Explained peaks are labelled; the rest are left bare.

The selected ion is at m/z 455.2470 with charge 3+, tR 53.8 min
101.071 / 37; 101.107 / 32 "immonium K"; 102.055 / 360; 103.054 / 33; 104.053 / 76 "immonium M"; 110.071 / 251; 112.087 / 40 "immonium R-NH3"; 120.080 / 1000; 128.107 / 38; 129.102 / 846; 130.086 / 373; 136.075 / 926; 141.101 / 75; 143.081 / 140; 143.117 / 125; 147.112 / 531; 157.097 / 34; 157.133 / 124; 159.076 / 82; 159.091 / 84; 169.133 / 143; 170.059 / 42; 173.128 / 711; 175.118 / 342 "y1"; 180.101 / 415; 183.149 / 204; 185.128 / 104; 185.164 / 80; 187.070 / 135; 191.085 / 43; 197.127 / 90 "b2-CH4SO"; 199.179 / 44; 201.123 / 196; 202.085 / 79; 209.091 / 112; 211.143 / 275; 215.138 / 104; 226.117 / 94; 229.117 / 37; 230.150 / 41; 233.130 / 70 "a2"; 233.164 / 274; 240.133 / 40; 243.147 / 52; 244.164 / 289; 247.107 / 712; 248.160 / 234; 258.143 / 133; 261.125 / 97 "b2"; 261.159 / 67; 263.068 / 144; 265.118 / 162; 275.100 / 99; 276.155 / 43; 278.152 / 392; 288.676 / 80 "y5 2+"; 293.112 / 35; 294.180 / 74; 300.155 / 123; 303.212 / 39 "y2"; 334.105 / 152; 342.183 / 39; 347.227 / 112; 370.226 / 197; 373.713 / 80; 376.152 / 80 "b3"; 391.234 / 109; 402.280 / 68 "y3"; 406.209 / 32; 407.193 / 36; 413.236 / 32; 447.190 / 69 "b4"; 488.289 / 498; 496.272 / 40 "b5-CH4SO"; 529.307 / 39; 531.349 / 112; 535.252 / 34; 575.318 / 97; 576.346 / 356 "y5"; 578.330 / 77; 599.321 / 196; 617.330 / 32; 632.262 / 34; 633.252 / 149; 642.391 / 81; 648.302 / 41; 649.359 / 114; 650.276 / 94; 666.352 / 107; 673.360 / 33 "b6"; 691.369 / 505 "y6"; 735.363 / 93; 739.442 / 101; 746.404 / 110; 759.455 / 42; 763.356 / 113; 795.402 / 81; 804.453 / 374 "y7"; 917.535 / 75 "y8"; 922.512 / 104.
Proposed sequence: LM[Oxidation]DALIDSSVKR [high, 90%]
Matched intensity: 15%
Bond coverage: 9 of 11
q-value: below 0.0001
Measured neutral mass: 1362.719 Da
Likely also present: SINKYEVAIVTK, charge 3, m/z 455.60; its peaks: y1 147.112, b2 201.123, y2 248.160, y3 347.227, y5 531.349, b6 735.363, y7 759.455

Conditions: organism=Mytilus edulis. The sample: material: digestive gland mitochondria; extract: phosphoprotein enrichment; treatment: normoxic control. Protein cleavage by trypsin. Measured on Q Exactive.